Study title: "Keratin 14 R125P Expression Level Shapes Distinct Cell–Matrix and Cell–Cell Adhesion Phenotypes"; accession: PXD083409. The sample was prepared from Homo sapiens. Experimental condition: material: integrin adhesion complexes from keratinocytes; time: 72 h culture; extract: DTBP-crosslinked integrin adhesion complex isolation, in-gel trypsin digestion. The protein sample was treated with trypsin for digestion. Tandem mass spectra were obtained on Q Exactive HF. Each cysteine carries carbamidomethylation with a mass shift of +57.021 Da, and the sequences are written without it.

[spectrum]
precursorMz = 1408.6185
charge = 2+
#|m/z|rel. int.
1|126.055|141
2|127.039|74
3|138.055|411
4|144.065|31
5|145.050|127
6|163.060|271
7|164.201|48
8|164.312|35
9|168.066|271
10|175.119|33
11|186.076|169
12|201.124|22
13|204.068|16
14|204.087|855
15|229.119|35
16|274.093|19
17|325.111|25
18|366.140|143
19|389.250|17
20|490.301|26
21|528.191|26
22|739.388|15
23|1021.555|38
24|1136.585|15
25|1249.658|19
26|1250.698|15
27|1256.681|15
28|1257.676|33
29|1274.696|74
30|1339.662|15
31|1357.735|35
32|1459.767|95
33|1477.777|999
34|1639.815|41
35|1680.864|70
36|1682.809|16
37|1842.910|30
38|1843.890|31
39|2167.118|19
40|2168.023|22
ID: EVIDTN(+1540.53)LTTLR picked at isotope +1 - 90%
Modifications: an N-glycan of composition HexNAc2Hex7 on N6
Molecular formula: C112H191N17O65
Share of listed intensity explained: 73%
Backbone bonds with an ion: 4 of 10
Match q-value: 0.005
Protein: Laminin subunit alpha-3 (LAMA3, Q16787)
Measured neutral mass: 2815.222 Da (M+1 peak)
Order taken from the database: E1-V2, I3-L7, T9-L10
Fragment matches:
* 138.055 = oxonium HexNAc fragment
* 144.065 = oxonium HexNAc fragment
* 168.066 = oxonium HexNAc-2H2O
* 175.119 = y1
* 186.076 = oxonium HexNAc-H2O
* 201.124 = a2
* 204.087 = oxonium HexNAc
* 229.119 = b2
* 366.140 = oxonium HexHexNAc
* 389.250 = y3
* 490.301 = y4
* 528.191 = oxonium Hex2HexNAc
* 739.388 = Y1++
* 1274.696 = Y0
* 1477.777 = Y1
* 1680.864 = Y2
* 1842.910 = Y3